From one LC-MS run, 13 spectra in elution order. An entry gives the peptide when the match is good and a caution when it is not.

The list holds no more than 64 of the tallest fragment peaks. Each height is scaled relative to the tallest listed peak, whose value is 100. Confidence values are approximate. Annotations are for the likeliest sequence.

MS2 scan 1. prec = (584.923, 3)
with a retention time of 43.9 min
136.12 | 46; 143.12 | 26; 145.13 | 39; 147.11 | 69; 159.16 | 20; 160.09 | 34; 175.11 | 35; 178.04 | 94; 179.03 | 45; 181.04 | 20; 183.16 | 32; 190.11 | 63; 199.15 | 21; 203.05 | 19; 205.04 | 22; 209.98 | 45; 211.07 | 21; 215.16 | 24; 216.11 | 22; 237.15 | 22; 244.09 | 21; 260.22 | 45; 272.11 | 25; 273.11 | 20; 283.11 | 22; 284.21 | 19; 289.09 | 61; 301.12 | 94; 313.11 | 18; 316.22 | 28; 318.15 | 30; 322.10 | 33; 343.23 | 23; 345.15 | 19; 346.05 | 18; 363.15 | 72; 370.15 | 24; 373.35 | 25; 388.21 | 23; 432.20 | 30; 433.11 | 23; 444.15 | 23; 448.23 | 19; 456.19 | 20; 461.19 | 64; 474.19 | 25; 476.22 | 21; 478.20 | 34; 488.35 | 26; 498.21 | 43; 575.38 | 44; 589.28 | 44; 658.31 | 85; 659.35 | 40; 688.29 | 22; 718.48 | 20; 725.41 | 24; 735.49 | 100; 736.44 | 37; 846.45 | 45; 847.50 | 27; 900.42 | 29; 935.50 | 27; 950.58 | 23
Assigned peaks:
147.11 y1
260.22 y2
373.35 y3
488.35 y4
575.38 y5
735.49 y6
432.20 y7^2
950.58 y8
476.22 y8^2
301.12 b2
461.19 b3
589.28 b4
688.29 b5
283.11 b2-H2O
444.15 b3-NH3
145.13 a1
736.44 y6+i
First choice: [Carbamidomethyl]-DQC[Carbamidomethyl]QVDSQC[Carbamidomethyl]SDLLK - 0.65; else D[Carbamidomethyl]QC[Carbamidomethyl]QVDSQC[Carbamidomethyl]SDLLK - 0.05
Measured neutral mass: 1751.747 Da

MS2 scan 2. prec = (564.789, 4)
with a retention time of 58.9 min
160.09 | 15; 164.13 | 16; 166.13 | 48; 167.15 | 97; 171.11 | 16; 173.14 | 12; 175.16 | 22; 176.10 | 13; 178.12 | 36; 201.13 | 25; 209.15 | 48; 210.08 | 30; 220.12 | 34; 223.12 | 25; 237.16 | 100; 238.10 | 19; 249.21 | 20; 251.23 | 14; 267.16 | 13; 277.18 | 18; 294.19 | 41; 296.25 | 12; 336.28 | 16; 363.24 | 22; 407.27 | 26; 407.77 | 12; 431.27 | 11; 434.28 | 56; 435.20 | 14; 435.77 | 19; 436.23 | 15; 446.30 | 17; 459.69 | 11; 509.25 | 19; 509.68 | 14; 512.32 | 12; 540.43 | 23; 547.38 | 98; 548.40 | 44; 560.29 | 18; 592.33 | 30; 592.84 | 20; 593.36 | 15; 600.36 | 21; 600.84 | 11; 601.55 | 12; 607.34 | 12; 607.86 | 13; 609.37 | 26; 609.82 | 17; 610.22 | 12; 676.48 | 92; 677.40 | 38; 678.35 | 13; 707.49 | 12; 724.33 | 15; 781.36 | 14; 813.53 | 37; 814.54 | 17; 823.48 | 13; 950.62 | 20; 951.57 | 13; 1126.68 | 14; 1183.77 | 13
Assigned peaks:
175.16 y1
363.24 y3
434.28 y4
547.38 y5
676.48 y6
813.53 y7
1126.68 y10
237.16 b2
336.28 b3
823.48 b7
509.25 b8^2
609.37 b10^2
600.36 b10-H2O^2
209.15 a2
435.20 y4+i
548.40 y5+i
677.40 y6+i
814.54 y7+i
First choice: VHVEDENH[Carbamidomethyl]ISLLHELASTR - 0.50; else VHVEDE[Carbamidomethyl]NHISLLHELASTR - 0.05; else VHVE[Carbamidomethyl]DENHISLLHELASTR - 0.05
Measured neutral mass: 2255.127 Da

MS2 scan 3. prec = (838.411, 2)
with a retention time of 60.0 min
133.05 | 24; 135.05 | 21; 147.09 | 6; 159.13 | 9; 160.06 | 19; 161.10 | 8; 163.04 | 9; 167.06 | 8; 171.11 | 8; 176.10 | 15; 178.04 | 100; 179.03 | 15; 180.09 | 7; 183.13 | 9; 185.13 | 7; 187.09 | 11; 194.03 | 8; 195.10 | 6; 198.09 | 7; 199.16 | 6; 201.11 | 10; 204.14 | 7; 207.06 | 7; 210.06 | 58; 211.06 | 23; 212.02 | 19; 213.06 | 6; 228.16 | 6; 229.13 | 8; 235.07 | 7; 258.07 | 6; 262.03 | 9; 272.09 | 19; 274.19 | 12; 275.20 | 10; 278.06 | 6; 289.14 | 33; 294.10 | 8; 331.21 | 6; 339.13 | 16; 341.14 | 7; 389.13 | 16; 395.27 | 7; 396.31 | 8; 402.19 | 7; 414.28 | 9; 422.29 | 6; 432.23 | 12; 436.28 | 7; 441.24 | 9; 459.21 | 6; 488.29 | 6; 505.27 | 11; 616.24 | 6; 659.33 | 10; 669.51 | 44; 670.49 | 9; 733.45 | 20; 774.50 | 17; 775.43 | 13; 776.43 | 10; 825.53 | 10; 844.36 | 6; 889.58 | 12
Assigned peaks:
147.09 y1
294.10 y2
395.27 y3
733.45 y6
889.58 y8
159.13 b1
272.09 b2
432.23 b3
659.33 b5
844.36 b7
505.27 y4-H2O
414.28 b3-H2O
First choice: [Carbamyl]-DLC[Carbamidomethyl]QVQGVPLQTM[Oxidation]K - 0.35
Measured neutral mass: 1674.807 Da

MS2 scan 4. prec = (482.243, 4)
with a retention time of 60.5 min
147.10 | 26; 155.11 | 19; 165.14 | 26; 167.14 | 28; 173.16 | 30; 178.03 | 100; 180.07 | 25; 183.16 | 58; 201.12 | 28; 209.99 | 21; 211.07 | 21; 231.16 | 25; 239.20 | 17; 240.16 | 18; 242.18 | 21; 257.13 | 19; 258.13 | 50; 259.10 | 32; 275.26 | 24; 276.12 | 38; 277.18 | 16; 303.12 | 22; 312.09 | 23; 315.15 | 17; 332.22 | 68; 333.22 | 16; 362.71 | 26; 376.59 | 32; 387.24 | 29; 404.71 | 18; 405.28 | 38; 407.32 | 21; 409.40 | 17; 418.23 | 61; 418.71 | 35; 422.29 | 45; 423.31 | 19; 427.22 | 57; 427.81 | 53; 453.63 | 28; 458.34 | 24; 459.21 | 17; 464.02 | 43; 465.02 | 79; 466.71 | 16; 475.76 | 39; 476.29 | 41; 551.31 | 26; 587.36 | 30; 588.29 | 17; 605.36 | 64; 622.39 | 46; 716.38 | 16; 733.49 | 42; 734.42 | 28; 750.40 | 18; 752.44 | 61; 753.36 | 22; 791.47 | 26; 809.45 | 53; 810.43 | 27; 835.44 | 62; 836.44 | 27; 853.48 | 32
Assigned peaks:
147.10 y1
275.26 y2
422.29 y3
551.31 y4
622.39 y5
750.40 y6
332.22 b2
476.29 b4
605.36 b5
752.44 b6
853.48 b7
427.22 b7^2
475.76 b8^2
835.44 b7-H2O
753.36 b6+i
836.44 b7-H2O+i
First choice: [Carbamidomethyl]-HHGSEFTPLLQAEFQK - 0.50; else H[Carbamidomethyl]HGSEFTPLLQAEFQK - 0.10; else HH[Carbamidomethyl]GSEFTPLLQAEFQK - 0.10
Measured neutral mass: 1924.943 Da

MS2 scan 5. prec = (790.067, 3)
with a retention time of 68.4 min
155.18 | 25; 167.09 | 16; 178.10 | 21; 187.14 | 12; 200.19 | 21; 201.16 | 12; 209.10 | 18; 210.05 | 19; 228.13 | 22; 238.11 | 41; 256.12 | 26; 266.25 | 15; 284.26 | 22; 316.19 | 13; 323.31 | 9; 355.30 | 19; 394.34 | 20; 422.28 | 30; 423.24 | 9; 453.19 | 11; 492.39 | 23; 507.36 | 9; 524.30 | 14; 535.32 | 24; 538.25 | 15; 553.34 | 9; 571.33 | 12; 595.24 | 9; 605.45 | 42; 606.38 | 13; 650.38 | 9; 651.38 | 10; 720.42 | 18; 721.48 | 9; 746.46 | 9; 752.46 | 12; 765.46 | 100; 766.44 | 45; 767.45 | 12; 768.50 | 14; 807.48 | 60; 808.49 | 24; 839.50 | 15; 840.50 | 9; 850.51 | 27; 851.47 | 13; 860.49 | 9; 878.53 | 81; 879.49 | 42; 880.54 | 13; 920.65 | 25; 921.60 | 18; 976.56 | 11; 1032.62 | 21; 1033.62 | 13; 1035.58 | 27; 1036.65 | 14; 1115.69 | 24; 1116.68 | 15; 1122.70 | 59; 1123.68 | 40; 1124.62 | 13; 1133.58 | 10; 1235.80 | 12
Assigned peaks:
284.26 y2
355.30 y3
492.39 y4
605.45 y5
720.42 y6
807.48 y7
920.65 y8
1035.58 y9
1122.70 y10
1235.80 y11
228.13 b2
422.28 b4
535.32 b5
650.38 b6
765.46 b7
878.53 b8
1032.62 b10
1133.58 b11
266.25 y2-H2O
200.19 a2
394.34 a4
507.36 a5
850.51 a8
423.24 b4+i
606.38 y5+i
721.48 y6+i
766.44 b7+i
808.49 y7+i
879.49 b8+i
921.60 y8+i
1033.62 b10+i
1036.65 y9+i
1123.68 y10+i
First choice: [Carbamidomethyl]-AVGHLDDLPGTLSDLSDLHAHK - 0.50; else AVGH[Carbamidomethyl]LDDLPGTLSDLSDLHAHK - 0.20
Measured neutral mass: 2367.179 Da

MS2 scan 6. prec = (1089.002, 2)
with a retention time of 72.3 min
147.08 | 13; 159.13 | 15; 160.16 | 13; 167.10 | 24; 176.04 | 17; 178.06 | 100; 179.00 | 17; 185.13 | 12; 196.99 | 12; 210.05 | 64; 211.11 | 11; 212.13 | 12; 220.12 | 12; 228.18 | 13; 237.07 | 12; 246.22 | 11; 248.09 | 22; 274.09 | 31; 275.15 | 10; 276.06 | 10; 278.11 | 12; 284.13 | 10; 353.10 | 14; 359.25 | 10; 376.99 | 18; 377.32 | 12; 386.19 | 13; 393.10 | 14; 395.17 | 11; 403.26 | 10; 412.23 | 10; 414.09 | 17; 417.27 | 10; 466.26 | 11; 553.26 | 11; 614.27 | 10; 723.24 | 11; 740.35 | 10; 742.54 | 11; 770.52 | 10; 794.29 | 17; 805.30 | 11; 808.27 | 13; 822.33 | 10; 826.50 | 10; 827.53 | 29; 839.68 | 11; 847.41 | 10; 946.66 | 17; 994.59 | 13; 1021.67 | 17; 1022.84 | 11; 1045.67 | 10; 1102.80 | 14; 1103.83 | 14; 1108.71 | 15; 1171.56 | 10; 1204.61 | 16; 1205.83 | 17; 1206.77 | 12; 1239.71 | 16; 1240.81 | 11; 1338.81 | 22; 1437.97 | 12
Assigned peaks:
147.08 y1
246.22 y2
770.52 y6
827.53 y7
1021.67 y8
1108.71 y9
1239.71 y10
1338.81 y11
1437.97 y12
248.09 b2
395.17 b3
740.35 b6
228.18 y2-H2O
723.24 b6-NH3
822.33 b7-NH3
220.12 a2
1022.84 y8+i
1240.81 y10+i
First choice: C[Carbamidomethyl]SFC[Carbamidomethyl]NAVVMSH[Carbamidomethyl]GTLYFVK - 0.90
Measured neutral mass: 2175.989 Da | Order taken from the database: C1-S2, C4-A6, T13-F16

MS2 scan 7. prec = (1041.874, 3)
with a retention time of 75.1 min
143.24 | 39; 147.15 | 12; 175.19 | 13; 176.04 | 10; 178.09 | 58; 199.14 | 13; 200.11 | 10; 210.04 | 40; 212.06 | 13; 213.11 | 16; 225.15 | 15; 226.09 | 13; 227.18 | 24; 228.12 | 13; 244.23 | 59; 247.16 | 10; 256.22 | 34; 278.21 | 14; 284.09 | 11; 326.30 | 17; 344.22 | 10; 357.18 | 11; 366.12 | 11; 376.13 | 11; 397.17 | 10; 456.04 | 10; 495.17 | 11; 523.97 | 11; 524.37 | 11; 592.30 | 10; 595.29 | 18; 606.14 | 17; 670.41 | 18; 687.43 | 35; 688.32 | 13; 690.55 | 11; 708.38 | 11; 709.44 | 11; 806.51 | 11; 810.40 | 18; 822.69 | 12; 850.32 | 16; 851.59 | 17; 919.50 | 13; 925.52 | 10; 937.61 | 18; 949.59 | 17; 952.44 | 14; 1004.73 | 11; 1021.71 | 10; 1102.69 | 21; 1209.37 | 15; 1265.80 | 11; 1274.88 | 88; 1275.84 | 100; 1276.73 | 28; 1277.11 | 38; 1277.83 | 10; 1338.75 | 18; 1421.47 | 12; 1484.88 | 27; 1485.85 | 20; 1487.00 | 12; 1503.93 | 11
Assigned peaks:
147.15 y1
670.41 y6
937.61 y9
1102.69 y20^2
806.51 y22^3
227.18 b2
595.29 b5
708.38 b6
1021.71 b9
244.23 y2-H2O
357.18 y3-H2O
919.50 y9-H2O
199.14 a2
1484.88 y14 or b13-H2O
First choice: LLSH[Carbamidomethyl]SLLVTLAC[Carbamidomethyl]HHPSDFTPAVHASLDK - 0.30
Measured neutral mass: 3122.600 Da

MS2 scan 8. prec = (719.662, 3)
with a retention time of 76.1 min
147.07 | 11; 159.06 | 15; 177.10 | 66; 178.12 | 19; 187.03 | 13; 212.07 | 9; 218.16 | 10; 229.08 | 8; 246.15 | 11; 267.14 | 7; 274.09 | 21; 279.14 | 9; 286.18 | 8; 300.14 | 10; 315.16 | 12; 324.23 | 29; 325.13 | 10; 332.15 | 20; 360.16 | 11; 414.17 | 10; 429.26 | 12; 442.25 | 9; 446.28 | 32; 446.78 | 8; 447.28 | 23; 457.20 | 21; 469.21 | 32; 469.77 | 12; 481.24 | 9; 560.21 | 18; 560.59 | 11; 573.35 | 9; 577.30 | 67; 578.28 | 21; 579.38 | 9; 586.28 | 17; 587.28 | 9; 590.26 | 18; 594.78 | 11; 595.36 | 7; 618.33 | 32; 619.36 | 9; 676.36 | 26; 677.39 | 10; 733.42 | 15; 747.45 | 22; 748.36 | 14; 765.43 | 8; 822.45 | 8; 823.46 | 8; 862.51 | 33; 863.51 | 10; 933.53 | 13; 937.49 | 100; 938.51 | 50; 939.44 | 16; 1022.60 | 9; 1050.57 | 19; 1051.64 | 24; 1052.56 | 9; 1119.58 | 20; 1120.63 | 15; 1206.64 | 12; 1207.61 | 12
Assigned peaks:
147.07 y1
218.16 y2
332.15 y3
446.28 y4
577.30 y5
676.36 y6
747.45 y7
862.51 y8
933.53 y9
481.24 b3
618.33 b4
765.43 b5
822.45 b6
937.49 b7
469.21 b7^2
1050.57 b8
429.26 y4-NH3
1119.58 b9-H2O
177.10 a1
324.23 a2
578.28 y5+i
619.36 b4+i
677.39 y6+i
748.36 y7+i
863.51 y8+i
938.51 b7+i
1120.63 b9-H2O+i
First choice: [Carbamidomethyl]-FFEHFGDLSSADAVMNNAK - 0.50; else FFE[Carbamidomethyl]HFGDLSSADAVMNNAK - 0.15; else FFEH[Carbamidomethyl]FGDLSSADAVMNNAK - 0.10
Measured neutral mass: 2155.964 Da

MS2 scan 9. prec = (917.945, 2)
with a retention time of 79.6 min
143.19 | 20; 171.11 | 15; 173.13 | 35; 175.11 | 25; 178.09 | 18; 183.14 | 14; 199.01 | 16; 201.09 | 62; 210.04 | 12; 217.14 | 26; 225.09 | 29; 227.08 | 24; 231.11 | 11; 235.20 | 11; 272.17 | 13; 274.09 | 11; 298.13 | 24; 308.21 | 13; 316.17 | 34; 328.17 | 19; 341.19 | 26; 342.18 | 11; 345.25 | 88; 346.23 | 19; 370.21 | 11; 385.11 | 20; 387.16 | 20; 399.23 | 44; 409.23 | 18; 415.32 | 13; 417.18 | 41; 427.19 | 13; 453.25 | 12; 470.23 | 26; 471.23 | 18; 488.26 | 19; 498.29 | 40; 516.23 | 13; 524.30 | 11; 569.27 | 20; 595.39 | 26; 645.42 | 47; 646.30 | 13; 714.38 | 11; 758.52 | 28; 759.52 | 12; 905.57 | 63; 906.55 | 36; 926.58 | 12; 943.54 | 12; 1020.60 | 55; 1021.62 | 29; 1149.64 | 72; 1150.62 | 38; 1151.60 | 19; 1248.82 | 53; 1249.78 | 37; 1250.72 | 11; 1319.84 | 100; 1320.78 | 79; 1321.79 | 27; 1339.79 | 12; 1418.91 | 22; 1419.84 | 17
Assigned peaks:
175.11 y1
345.25 y3
645.42 y6
758.52 y7
905.57 y8
453.25 y8^2
1020.60 y9
1149.64 y10
1248.82 y11
1319.84 y12
1418.91 y13
201.09 b2
316.17 b3
417.18 b4
516.23 b5
183.14 b2-H2O
298.13 b3-H2O
399.23 b4-H2O
498.29 b5-H2O
569.27 b6-H2O
173.13 a2
488.26 a5
646.30 y6+i
759.52 y7+i
906.55 y8+i
1021.62 y9+i
1150.62 y10+i
1249.78 y11+i
1320.78 y12+i
1419.84 y13+i
First choice: AEDTVAVEDFLGQN[Deamidated]GLR - 0.95
Measured neutral mass: 1833.875 Da | Order taken from the database: A1-E2, G12-N14, G15-L16

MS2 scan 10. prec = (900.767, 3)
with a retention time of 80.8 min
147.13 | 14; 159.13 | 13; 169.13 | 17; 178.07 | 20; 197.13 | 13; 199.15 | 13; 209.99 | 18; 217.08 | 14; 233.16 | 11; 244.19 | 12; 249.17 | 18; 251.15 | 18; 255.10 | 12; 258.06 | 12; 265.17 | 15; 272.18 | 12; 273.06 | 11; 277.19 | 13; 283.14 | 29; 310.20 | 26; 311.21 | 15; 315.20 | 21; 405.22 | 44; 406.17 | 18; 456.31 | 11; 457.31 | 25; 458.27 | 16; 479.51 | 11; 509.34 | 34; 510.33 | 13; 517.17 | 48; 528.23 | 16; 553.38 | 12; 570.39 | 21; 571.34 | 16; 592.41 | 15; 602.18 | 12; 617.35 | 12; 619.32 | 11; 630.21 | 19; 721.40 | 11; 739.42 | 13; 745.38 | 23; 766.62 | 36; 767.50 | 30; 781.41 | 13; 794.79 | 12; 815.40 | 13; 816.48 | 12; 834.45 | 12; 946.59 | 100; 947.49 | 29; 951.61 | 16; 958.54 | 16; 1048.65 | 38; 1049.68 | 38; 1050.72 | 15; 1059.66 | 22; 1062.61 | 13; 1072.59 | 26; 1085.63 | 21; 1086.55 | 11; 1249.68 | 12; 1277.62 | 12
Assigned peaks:
147.13 y1
310.20 y2
457.31 y3
570.39 y4
766.62 y6
951.61 y8
1048.65 y9
258.06 b2
405.22 b3
479.51 b8^2
1072.59 b9
1277.62 b22^2
553.38 y4-NH3
745.38 b6 or b13^2
815.40 y21^3 or y14^2
First choice: C[Carbamidomethyl]PFPSRPDN[Deamidated]GFVNYPANPVLFYK - 0.65
Measured neutral mass: 2699.279 Da

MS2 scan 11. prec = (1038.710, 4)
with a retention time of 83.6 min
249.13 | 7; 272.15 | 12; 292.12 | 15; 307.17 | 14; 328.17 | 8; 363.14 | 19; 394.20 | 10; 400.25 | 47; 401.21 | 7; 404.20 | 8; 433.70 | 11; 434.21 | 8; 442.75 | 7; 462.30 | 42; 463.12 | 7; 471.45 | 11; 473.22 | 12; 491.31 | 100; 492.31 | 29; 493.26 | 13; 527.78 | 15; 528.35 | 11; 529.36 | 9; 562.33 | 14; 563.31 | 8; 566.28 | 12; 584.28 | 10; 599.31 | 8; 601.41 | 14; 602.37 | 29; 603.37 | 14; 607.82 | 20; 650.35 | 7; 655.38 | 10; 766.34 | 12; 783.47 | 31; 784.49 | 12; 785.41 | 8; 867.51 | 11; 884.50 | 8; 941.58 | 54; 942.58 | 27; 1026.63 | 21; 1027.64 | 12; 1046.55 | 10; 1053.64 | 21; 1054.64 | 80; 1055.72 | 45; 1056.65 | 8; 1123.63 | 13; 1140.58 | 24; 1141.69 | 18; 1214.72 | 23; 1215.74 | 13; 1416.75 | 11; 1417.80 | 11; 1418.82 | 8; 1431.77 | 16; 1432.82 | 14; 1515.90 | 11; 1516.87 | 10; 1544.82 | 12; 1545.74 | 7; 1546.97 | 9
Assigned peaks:
307.17 y2
394.20 y3
491.31 y4
766.34 y6
867.51 y7
1053.64 y9
1140.58 y10
1431.77 y12
1544.82 y13
400.25 b3
249.13 b4^2
584.28 b5
655.38 b6
328.17 b6^2
783.47 b7
884.50 b8
442.75 b8^2
941.58 b9
471.45 b9^2
1054.64 b10
1214.72 b11
607.82 b11^2
1416.75 b13
1515.90 b14
601.41 y5-H2O
602.37 y5-NH3
566.28 b5-H2O
462.30 b9-H2O^2
1026.63 a10
401.21 b3+i
492.31 y4+i
603.37 y5-NH3+i
784.49 b7+i
942.58 b9+i
1055.72 b10+i
1141.69 y10+i
1215.74 b11+i
1417.80 b13+i
1432.82 y12+i
1516.87 b14+i
1545.74 y13+i
First choice: [Carbamidomethyl]-RADPSAQTGIC[Carbamidomethyl]MAVEGDNC[Carbamidomethyl]VFDGVIYQSGETFQPSC[Carbamidomethyl]K - 0.75
Measured neutral mass: 4150.811 Da

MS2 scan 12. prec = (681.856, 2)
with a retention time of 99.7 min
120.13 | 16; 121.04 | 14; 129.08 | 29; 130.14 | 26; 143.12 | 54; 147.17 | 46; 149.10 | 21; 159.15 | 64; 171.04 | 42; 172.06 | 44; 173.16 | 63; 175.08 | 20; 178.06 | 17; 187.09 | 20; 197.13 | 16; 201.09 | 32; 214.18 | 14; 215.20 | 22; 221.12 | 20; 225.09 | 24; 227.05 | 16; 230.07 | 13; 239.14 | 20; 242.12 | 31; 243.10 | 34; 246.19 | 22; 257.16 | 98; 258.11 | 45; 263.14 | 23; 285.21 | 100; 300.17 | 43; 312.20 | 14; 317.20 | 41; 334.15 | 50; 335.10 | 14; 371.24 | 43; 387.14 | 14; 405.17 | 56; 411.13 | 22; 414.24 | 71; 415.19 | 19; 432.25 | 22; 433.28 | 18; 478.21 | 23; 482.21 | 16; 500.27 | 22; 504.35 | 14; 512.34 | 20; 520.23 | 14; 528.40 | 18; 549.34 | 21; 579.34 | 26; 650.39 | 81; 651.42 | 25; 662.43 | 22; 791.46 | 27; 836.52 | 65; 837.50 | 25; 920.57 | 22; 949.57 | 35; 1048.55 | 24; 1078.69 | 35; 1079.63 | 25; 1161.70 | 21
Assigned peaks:
147.17 y1
246.19 y2
317.20 y3
432.25 y4
579.34 y5
650.39 y6
836.52 y7
949.57 y8
1078.69 y9
172.06 b2
285.21 b3
414.24 b4
129.08 y1-H2O
257.16 a3
120.13 imm. F
159.15 imm. W
415.19 b4+i
651.42 y6+i
837.50 y7+i
1079.63 y9+i
First choice: [Carbamyl]-AGIELWAFDAVK - 0.85
Measured neutral mass: 1361.697 Da | Order taken from the database: A1-G2

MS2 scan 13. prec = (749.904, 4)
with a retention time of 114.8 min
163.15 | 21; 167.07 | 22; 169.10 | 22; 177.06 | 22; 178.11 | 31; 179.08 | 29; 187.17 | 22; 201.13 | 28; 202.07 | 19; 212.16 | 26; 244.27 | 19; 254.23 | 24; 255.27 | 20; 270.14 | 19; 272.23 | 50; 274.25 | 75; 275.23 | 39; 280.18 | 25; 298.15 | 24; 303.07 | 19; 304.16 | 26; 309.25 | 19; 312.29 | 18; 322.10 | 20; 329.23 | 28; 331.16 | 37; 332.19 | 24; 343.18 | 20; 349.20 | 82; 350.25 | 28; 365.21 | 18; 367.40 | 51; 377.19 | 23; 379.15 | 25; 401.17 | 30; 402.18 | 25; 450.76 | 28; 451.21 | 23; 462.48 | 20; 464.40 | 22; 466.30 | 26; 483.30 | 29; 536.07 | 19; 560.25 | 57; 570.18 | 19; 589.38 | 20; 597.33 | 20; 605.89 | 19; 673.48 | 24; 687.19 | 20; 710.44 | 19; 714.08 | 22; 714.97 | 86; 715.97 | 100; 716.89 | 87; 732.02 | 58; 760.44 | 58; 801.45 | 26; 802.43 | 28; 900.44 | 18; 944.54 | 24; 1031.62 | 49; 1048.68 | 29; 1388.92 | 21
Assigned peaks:
560.25 y5
673.48 y6
760.44 y7
944.54 y9
1031.62 y10
331.16 b3
687.19 b7
801.45 b8
900.44 b9
303.07 y2 or a3
First choice: [Carbamidomethyl]-SGESPTANVLLSPLSVATALSALSLGAEQR - 0.35
Measured neutral mass: 2995.587 Da

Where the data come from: Proteins were digested with trypsin. Fragmentation: HCD. Low-resolution MS/MS; allow 0.5 m/z on fragment masses.